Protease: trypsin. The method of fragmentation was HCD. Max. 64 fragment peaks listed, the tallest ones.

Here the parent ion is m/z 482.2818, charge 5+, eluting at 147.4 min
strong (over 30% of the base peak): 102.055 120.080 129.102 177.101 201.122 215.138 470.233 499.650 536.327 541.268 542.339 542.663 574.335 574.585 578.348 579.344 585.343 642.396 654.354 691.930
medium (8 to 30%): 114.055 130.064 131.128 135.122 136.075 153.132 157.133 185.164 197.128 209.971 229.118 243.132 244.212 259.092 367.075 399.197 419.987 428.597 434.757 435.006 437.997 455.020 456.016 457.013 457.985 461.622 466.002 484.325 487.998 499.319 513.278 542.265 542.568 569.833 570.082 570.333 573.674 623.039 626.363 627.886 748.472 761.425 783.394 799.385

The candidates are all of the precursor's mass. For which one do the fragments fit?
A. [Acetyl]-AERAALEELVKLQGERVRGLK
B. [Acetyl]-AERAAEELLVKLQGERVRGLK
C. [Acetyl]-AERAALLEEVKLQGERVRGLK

A
Count the b and y ions that match: 15 for A, 12 for B and 12 for C.

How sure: 0.99
Marked peaks: Imm-E = 102.055, b(1) = 114.055, y(1)-H2O = 129.102, b(3) = 399.197, y(11)^3+ = 428.597, y(12)^3+ = 461.622, b(4) = 470.233, y(13)^3+ = 499.319, y(13)^3+ isotope = 499.650, a(5) = 513.278, b(5) = 541.268, y(10)-NH3^2+ = 569.833, y(10)-NH3^2+ isotope = 570.333, y(10)^2+ = 578.348, y(15)^3+ = 585.343, y(16)^3+ = 623.039, a(6) = 626.363, y(11)^2+ = 642.396, b(6) = 654.354, y(12)^2+ = 691.930, y(13)^2+ = 748.472, b(7) = 783.394